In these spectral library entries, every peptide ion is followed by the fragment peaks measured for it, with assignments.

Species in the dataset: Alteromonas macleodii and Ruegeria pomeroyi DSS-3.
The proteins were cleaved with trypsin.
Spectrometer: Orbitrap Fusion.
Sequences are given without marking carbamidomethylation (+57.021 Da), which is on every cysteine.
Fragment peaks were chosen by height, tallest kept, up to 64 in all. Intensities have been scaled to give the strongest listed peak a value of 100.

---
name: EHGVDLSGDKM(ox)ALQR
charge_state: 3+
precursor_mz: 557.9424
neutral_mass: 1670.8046
mz: [249.098, 221.103, 570.336, 267.109, 487.300, 671.359, 520.215, 272.124, 703.358, 175.119, 306.119, 634.334, 530.606, 957.511, 377.193, 303.178, 625.312, 593.314, 551.938, 493.596, 416.262, 176.082, 152.057, 870.479, 1021.509, 324.130, 888.430, 514.928, 535.802, 479.260, 698.431, 226.118, 250.082, 524.933, 201.123, 567.801, 511.258, 405.188, 493.246, 239.114, 546.265, 381.718, 166.061, 157.097, 934.483, 762.433, 204.077, 286.150, 417.219, 892.377, 349.719, 524.602, 283.140, 662.353, 642.847, 564.287, 702.319, 813.460, 409.181, 158.092, 467.744, 435.744, 633.296, 766.371]
RelativeIntensity: [100, 75, 72, 67, 62, 54, 48, 42, 38, 38, 31, 30, 28, 26, 26, 24, 22, 22, 22, 22, 21, 20, 20, 19, 19, 18, 18, 18, 18, 17, 17, 17, 17, 16, 16, 15, 14, 14, 14, 14, 13, 13, 12, 11, 11, 11, 10, 10, 10, 9, 8, 8, 7, 7, 7, 7, 7, 7, 7, 7, 7, 7, 7, 6]
label: ["b2-H2O", null, "y5-CH4SO", "b2", "y4", "y13-CH4SO++", "b5-H2O", "int GVD", "y13++", "y1", "b3-H2O", "y5", null, "y9-CH4SO", null, "y2", "y11++", "y11-CH4SO++", "precursor-H2O+++", null, "y3", null, null, "y8-CH4SO", "y9", "b3", null, "y14+++", "y10-CH4SO++", "y9-CH4SO++", "y6-CH4SO", null, null, null, "int LS", "y10++", "y9++", "b4-H2O", null, "a2", null, "y6++", null, "int GV", "y8", "y6", null, "y2-NH3", null, "b9-H2O", "y6-CH4SO++", null, null, null, null, null, null, "y7-CH4SO", "int HGVD", "y1-NH3", "y8++", "y8-CH4SO++", "b6-H2O", null]
Estimated probability: 99%